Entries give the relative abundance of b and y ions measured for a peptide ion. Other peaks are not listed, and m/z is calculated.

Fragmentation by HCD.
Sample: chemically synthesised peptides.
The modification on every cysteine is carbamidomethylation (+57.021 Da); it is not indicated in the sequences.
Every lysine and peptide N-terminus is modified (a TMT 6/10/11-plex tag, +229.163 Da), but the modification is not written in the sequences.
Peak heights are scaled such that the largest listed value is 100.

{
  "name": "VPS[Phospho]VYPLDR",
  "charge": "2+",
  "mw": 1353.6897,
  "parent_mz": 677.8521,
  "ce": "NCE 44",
  "ms2": [[175.119,100,"y_1"],[250.645,2,"y_4^2"],[290.146,9,"y_2"],[329.239,82,"b_1"],[403.230,2,"y_3"],[426.291,2,"b_2"],[500.283,29,"y_4"],[663.346,8,"y_5"],[762.414,5,"y_6"]]
}

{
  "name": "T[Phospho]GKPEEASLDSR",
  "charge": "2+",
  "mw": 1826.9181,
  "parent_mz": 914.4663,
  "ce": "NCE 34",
  "ms2": [[175.119,7,"y_1"],[262.151,100,"y_2"],[377.178,2,"y_3"],[411.184,7,"b_1"],[490.262,1,"y_4"],[577.294,2,"y_5"],[648.331,10,"y_6"],[680.867,2,"y_10^2"],[709.378,26,"y_11^2"],[777.374,7,"y_7"],[825.464,7,"b_3"],[1003.469,25,"y_9"],[1180.602,1,"b_6"],[1417.748,7,"y_11"],[1566.782,3,"b_10"]]
}

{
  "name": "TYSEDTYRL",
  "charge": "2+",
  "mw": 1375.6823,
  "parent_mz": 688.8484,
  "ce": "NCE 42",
  "ms2": [[132.102,2,"y_1"],[288.203,8,"y_2"],[331.218,41,"b_1"],[451.266,9,"y_3"],[494.281,23,"b_2"],[552.314,68,"y_4"],[581.313,22,"b_3"],[623.301,8,"b_8^2"],[667.341,10,"y_5"],[710.356,29,"b_4"],[796.384,2,"y_6"],[825.383,100,"b_5"],[883.416,12,"y_7"],[926.430,22,"b_6"],[1046.479,11,"y_8"],[1089.494,9,"b_7"]]
}

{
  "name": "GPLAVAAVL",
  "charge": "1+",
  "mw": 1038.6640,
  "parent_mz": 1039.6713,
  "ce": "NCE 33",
  "ms2": [[287.192,12,"b_1"],[384.244,3,"b_2"],[497.328,31,"b_3"],[568.366,100,"b_4"],[667.434,80,"b_5"],[738.471,78,"b_6"],[753.487,2,"y_8"],[809.508,93,"b_7"],[908.577,55,"b_8"]]
}

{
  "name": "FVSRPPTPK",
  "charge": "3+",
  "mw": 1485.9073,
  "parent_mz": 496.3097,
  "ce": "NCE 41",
  "ms2": [[237.168,9,"y_2^2"],[336.218,1,"y_4^2"],[360.224,10,"b_4^2"],[376.276,25,"y_1"],[377.239,36,"b_1"],[384.744,15,"y_5^2"],[408.750,2,"b_5^2"],[473.328,100,"y_2"],[476.307,33,"b_2"],[506.311,3,"y_7^2"],[507.800,2,"b_7^2"],[555.845,4,"y_8^2"],[563.339,18,"b_3"],[574.376,11,"y_3"],[671.429,19,"y_4"],[719.440,3,"b_4"],[768.482,27,"y_5"],[1111.646,2,"b_8"]]
}